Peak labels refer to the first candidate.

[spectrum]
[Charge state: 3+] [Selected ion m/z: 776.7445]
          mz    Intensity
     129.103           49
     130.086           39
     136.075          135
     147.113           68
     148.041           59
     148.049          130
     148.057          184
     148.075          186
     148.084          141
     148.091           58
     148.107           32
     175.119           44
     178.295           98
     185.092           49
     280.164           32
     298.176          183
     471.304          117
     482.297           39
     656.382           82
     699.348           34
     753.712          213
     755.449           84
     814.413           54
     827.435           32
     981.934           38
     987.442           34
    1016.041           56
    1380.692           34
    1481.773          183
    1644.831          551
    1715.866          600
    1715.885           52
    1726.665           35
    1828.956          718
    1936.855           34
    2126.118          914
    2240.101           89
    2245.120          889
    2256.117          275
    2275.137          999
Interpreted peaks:
175.119  y1 +R
471.304  y4 +PAK
656.382  y6 +GQ
755.449  y7 +V
1481.773  y14
1644.831  y15 +Y
1715.866  y16 +A
1828.956  y17 +I
2126.118  y20 +PSI
814.413  y15-NH3²⁺
185.092  b2-H2O
280.164  int(PSI-H2O)
298.176  int(PSI)
482.297  int(PSIIA)
136.075  immonium Y
Best match: TTPSIIAYTQD(-h2o)GETLVGQPAKR
Estimated confidence: less likely
Other candidates: TTPSIIAYT(-h2o)QDGETLVGQPAKR (less likely); TTPSIIAYTQDGET(-h2o)LVGQPAKR (less likely); TTPSIIAYTQDGE(-h2o)TLVGQPAKR (less likely)
Too few site-determining ions to place the modification firmly.
Observed mass: 2327.212 Da

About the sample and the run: Digestion was done with trypsin. Spectra were acquired on Orbitrap Fusion Lumos. Peaks come from MaxQuant's processed lists, in which most multiply charged fragments are given as 1+.